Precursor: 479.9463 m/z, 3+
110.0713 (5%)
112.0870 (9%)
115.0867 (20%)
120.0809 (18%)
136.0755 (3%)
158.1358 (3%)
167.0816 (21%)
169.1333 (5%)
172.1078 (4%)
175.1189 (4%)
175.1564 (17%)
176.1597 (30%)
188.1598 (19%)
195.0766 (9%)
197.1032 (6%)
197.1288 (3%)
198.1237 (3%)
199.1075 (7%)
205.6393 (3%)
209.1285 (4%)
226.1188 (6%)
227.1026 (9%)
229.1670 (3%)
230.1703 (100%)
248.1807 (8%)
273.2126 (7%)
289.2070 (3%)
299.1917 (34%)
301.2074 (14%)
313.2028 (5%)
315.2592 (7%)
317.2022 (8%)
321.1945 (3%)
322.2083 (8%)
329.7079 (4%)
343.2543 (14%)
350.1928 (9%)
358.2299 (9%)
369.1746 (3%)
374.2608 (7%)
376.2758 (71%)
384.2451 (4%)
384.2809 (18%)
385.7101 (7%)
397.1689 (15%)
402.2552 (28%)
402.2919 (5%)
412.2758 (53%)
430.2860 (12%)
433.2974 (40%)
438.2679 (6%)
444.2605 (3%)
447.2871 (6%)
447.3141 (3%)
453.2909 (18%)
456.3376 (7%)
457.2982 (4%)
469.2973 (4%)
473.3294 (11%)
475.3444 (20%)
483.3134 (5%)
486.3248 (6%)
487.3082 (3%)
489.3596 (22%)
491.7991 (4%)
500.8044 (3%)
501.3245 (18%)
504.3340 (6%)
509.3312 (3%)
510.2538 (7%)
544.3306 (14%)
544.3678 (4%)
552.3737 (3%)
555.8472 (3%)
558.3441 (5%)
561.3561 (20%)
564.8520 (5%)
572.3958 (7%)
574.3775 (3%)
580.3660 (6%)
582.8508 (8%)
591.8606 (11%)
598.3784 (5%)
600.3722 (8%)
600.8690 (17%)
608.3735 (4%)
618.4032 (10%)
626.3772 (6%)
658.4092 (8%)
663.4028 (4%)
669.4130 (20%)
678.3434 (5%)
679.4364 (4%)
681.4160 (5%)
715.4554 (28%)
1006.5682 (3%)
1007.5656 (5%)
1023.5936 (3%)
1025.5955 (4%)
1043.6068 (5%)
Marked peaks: y1 +K[TMT6plex] = 376.2758 | y2 +L = 489.3596 | y3 +E = 618.4032 | y4 +P = 715.4554 | y4(2+) = 358.2299 | b1 +[TMT6plex]-S[Phospho] = 397.1689 | b2 +I = 510.2538 | b2-H3PO4 = 412.2758 | b3-H3PO4 = 469.2973 | b4-H3PO4(2+) = 313.2028 | a1 = 369.1746 | prec-H3PO4(3+) = 447.2871 | Imm-R-NH3 = 112.0870 | whole tag = 230.1703
Candidate sequences: {"[TMT6plex]-S[Phospho]IGRPELK[TMT6plex]": "99%"}
Modified residues: a TMT 6/10/11-plex tag on the N-terminus, phosphorylation on S1 and a TMT 6/10/11-plex tag on K8; Molecular formula: C55[13C]8H111N14[15N]2O19P; Calculated mass: 1436.8158 Da; Precursor error: +0.9 ppm; Matched intensity: 31%; Bond coverage: 6 of 7; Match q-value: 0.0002; From protein: Pirin (PIR, O00625); Measured neutral mass: 1436.817 Da; Order taken from the database: G3-R4

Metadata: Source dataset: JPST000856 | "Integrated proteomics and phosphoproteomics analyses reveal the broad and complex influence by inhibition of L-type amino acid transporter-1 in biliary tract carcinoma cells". Biological source: Homo sapiens. Sample details: strain: KKU-100; material: biliary tract cancer cells; extract: IMAC phosphopeptide enrichment. The proteins were cleaved with trypsin. The peptides were measured on Q Exactive.